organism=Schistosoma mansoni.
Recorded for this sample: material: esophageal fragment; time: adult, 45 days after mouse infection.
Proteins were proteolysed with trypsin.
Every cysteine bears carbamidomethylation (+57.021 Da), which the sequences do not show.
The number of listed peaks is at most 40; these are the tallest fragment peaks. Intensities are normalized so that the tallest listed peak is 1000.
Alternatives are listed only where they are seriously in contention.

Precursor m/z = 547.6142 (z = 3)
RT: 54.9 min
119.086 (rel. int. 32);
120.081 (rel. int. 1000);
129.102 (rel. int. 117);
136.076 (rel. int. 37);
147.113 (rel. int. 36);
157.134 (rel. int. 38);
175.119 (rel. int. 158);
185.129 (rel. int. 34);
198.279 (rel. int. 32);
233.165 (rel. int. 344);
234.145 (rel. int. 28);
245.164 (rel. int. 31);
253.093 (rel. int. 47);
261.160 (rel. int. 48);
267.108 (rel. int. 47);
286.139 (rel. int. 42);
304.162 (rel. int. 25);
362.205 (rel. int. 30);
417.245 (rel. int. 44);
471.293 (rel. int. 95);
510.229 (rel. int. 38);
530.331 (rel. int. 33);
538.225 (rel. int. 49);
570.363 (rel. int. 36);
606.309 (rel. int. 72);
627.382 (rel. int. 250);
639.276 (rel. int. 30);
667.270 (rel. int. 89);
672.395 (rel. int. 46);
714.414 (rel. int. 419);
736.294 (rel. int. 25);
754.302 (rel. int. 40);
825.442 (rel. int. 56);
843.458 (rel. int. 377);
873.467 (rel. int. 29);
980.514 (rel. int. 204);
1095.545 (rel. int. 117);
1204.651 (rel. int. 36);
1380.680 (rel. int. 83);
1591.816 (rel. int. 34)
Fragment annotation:
* 120.081 = imm(F)
* 175.119 = y1
* 233.165 = a2
* 253.093 = int. DH
* 261.160 = b2
* 267.108 = int. HE
* 286.139 = int. LDG
* 304.162 = y2
* 417.245 = y3
* 530.331 = y4
* 627.382 = y5
* 714.414 = y6
* 825.442 = y7-H2O
* 843.458 = y7
* 980.514 = y8
* 1095.545 = y9
* 1380.680 = y12
Likeliest peptide: FLDGLDHESPILER
Match confidence: confident
Competing matches: none close
Modifications: none | Mass error: +0.1 ppm | Intensity explained: 76% | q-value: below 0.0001 | Protein: Hemicentin-1 (A0A5K4FDL1) | Residues: 1652-1665 | Taxon: Schistosoma mansoni | Observed mass: 1639.821 Da | Stretches of unproven order: F1-L2, D3-L5